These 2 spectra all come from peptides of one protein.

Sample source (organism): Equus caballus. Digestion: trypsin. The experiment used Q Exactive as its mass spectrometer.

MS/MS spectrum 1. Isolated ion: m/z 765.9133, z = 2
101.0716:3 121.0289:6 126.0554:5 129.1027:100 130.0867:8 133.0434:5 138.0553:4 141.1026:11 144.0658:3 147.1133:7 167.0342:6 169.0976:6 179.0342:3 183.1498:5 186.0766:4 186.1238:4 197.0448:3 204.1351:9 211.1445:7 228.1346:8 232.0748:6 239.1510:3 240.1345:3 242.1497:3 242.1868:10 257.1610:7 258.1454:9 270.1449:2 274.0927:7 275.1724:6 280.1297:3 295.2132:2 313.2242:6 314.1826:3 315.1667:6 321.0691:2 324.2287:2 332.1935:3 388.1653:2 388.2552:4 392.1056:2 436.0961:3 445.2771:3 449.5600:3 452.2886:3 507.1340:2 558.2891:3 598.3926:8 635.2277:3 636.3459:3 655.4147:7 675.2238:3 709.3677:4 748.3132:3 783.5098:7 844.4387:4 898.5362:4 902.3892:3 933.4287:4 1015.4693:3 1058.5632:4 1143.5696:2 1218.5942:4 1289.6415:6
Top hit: LKAC(cam)C(cam)DK(cam)PLLQK
Chance of being right: 0.90
Peak assignments: 101.07 [immonium Q]; 129.10 [y(1)-H2O]; 130.09 [y(1)-NH3]; 133.04 [immonium C(cam)]; 147.11 [y(1)]; 242.19 [b(2)]; 257.16 [y(2)-H2O]; 258.15 [y(2)-NH3]; 275.17 [y(2)]; 295.21 [b(3)-H2O]; 313.22 [b(3)]; 324.23 [internal-PLL]; 388.26 [y(3)]; 392.11 [internal-AC(cam)C(cam)]; 436.10 [internal-C(cam)C(cam)D]; 452.29 [internal-PLLQ]; 507.13 [internal-AC(cam)C(cam)D]; 598.39 [y(5)]; 709.37 [y(11)^2]; 748.31 [b(6)]; 783.51 [y(6)]; 898.54 [y(7)]; 933.43 [b(7)]; 1058.56 [y(8)]; 1143.57 [b(9)]; 1218.59 [y(9)]; 1289.64 [y(10)]

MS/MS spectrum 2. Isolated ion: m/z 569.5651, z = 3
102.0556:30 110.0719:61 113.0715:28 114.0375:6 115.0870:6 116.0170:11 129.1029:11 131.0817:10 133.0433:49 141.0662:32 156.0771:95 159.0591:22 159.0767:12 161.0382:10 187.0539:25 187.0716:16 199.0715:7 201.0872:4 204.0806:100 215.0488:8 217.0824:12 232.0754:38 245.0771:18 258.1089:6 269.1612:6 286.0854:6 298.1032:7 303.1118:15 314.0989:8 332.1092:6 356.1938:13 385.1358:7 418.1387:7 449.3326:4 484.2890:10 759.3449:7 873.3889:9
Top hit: C(cam)AADESAENC(cam)DKSLH
Chance of being right: 0.99
Peak assignments: 102.06 [immonium E]; 110.07 [immonium H]; 131.08 [internal-SA-CO]; 133.04 [a(1)]; 141.07 [internal-SA-H2O]; 156.08 [y(1)]; 159.08 [internal-SA]; 187.07 [internal-AD]; 199.07 [internal-ES-H2O]; 201.09 [internal-AE]; 204.08 [a(2)]; 217.08 [internal-ES]; 232.08 [b(2)]; 245.08 [internal-DE]; 258.11 [internal-AAD]; 269.16 [y(2)]; 303.11 [b(3)]; 314.10 [internal-DES-H2O]; 332.11 [internal-DES]; 356.19 [y(3)]; 418.14 [b(4)]; 484.29 [y(4)]; 759.34 [y(6)]; 873.39 [y(7)]

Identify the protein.
Albumin (ALB, P35747).

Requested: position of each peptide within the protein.
CAADESAENCDKSLH (77-91), LKACCDKPLLQK (298-309).

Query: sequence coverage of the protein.
Out of 607 residues, 27; that is 4%.